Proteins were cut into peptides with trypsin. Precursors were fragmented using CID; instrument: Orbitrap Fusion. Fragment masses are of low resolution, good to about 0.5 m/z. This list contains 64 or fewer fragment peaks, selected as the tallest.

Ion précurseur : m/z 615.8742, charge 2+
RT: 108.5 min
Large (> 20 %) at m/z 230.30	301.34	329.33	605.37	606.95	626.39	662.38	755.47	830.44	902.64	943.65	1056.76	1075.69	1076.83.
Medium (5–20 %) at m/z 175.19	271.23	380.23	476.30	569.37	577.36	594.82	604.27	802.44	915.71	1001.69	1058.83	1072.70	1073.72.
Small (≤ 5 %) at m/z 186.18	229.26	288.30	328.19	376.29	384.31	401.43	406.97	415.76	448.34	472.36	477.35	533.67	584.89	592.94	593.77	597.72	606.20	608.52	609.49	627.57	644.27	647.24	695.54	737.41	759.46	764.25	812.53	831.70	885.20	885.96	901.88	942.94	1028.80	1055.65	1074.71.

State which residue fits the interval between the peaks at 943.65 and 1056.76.
Taking the difference yields 113.11, in agreement with leucine or isoleucine (L/I), residue mass 113.08.

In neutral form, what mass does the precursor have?
M = (m/z − 1.00728) × 2 = 1229.734 Da.

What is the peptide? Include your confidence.
[TMT6plex]-VFEGPALLR
Match probability: 0.99
Alternative assignments: n/a

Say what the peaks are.
- y1, 175.19
- y2-NH3, 271.23
- y2, 288.30
- a1, 301.34
- b1, 329.33
- y3-NH3, 384.31
- y3, 401.43
- a2, 448.34
- y4, 472.36
- b2, 476.30
- b2 iso1, 477.35
- y5, 569.37
- a3, 577.36
- b3, 605.37
- b3 iso1, 606.20
- p-H2O++, 606.95
- y6-NH3, 609.49
- y6, 626.39
- y6 iso1, 627.57
- b4, 662.38
- y7-H2O, 737.41
- y7, 755.47
- b5, 759.46
- a6, 802.44
- b6-H2O, 812.53
- b6, 830.44
- y8, 902.64
- b7, 943.65
- b8, 1056.76

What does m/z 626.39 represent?
That peak, m/z 626.39, is y6: the last 6 residues (GPALLR), charge 1+.

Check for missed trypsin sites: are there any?
Zero.

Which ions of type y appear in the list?
y1, y2, y3, y4, y5, y6, y7 and y8.